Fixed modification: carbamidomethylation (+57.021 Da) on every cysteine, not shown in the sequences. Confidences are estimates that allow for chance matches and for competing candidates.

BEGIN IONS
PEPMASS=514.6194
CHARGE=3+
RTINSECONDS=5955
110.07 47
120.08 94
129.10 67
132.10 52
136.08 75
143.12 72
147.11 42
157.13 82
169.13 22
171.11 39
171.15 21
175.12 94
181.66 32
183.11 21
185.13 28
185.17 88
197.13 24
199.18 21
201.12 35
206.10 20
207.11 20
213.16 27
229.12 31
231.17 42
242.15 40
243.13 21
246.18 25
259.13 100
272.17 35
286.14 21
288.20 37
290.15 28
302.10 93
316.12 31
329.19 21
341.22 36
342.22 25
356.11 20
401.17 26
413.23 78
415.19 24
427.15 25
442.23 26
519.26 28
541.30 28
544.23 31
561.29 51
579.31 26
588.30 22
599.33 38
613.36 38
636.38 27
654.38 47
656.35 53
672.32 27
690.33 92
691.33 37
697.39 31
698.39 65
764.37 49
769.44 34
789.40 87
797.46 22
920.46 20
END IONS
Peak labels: 147.11 (y1 +K), 246.18 (y2 +V), 561.29 (y5 +DEA), 690.33 (y6 +E), 789.40 (y7 +V), 242.15 (b2 +QL), 341.22 (b3 +V), 654.38 (b6 +IEA), 129.10 (y1-H2O), 672.32 (y6-H2O), 698.39 (y13-H2O^2+), 636.38 (b6-H2O), 316.12 (int DEA), 415.19 (int DEAV)
What it could be:
* QLVIEAVVEDEAVK, probability 0.98
PTMs: none
Chemical formula: C68H116N16O24
Calculated mass: 1540.8348 Da
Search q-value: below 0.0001
Neutral mass: 1540.836 Da
Stretches of unproven order: Q1-L2, I4-A6, D10-A12

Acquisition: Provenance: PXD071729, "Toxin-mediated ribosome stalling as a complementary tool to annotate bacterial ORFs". Biological source: Mycobacterium tuberculosis H37Rv. The protease here was trypsin. The instrument was Orbitrap Eclipse.